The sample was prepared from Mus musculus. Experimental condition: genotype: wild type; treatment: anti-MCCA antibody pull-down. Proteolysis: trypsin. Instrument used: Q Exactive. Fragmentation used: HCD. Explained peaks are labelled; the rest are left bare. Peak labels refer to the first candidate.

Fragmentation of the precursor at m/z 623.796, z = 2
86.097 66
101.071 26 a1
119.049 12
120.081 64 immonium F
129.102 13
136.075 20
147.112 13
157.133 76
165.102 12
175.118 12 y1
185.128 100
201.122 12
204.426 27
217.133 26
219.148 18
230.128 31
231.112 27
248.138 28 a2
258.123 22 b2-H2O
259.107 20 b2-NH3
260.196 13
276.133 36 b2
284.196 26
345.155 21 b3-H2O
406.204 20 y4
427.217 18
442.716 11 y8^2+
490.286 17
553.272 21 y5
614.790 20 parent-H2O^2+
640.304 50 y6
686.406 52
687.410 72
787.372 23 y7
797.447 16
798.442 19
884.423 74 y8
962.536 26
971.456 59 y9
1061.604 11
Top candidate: QFSPFSFSSGR
Posterior probability: 99%
Modifications: none; Chemical formula: C57H79N15O17; Calculated monoisotopic mass: 1245.5778 Da; Order not fixed by the main ion series: Q1-F2, S8-G10